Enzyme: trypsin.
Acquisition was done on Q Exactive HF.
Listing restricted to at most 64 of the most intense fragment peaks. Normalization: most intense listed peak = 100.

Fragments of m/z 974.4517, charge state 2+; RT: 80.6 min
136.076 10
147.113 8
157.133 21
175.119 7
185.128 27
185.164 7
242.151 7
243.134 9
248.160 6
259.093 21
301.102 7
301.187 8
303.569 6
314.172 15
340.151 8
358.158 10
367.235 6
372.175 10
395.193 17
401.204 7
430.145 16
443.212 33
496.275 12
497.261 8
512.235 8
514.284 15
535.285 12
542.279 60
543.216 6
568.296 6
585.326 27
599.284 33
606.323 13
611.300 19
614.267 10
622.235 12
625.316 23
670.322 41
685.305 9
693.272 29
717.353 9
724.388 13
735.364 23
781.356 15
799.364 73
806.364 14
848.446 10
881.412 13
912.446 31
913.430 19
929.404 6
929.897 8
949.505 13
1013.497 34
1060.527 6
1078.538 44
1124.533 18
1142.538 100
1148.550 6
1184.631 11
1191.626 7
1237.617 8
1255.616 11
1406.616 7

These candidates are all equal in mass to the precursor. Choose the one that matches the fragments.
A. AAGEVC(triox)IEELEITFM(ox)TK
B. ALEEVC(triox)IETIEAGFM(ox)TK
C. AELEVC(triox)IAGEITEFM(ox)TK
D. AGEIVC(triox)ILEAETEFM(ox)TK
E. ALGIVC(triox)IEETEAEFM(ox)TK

The answer is B. The matched b and y ions number 4 for A, 17 for B, 11 for C, 4 for D and 6 for E.

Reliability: 0.90
Fragment ions:
- y10, 1142.538
- y7, 799.364
- b5, 542.279
- y10-CH4SO, 1078.538
- y6, 670.322
- y9, 1013.497
- b4, 443.212
- y5, 599.284
- y8, 912.446
- b6, 693.272
- b2, 185.128
- y7-CH4SO, 735.364
- a2, 157.133
- EE internal, 259.093
- y10-H2O, 1124.533
- y3, 395.193
- y7-H2O, 781.356
- b3, 314.172
- a5, 514.284
- b7, 806.364
- y6-CH4SO, 606.323
- y5-CH4SO, 535.285
- y11, 1255.616
- EEV internal, 358.158
- y8-CH4SO, 848.446
- LEE internal, 372.175
- LE internal, 243.134
- EEV-H2O internal, 340.151
- y1, 147.113
- y11-H2O, 1237.617
- y11-CH4SO, 1191.626
- b13, 1406.616
- y2, 248.160